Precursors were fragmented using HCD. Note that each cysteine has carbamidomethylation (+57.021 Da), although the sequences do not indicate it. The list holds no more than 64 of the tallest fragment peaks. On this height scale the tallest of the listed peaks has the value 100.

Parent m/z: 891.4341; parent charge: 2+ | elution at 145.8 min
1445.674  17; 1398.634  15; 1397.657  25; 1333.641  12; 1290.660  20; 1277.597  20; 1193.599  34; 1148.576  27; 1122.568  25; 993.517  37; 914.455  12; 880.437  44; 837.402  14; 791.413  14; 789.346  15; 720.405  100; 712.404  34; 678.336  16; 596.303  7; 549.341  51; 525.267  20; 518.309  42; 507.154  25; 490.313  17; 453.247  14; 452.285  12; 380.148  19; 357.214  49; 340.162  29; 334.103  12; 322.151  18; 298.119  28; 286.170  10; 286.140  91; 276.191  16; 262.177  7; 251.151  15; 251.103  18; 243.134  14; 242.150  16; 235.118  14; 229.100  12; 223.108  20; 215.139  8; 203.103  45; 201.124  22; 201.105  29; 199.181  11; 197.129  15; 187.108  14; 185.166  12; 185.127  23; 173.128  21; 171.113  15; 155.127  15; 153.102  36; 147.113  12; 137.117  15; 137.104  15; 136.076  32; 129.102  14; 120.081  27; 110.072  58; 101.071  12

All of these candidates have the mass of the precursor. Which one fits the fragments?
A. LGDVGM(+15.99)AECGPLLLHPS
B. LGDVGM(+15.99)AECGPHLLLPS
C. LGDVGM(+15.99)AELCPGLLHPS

C; LGDVGM(+15.99)AELCPGLLHPS.

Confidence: 0.99
What each peak is:
| m/z | ion |
|---|---|
| 110.072 | immonium H |
| 153.102 | b2-H2O |
| 171.113 | b2 |
| 203.103 | y2 |
| 286.140 | b3 |
| 322.151 | y3-H2O |
| 340.162 | y3 |
| 453.247 | y4 |
| 518.309 | internal-PGLLH |
| 525.267 | b6-CH4SO |
| 596.303 | b7-CH4SO |
| 720.405 | y7 |
| 789.346 | b8 |
| 880.437 | y8 |
| 993.517 | y9 |
| 1122.568 | y10 |
| 1193.599 | y11 |
| 1397.657 | y13 |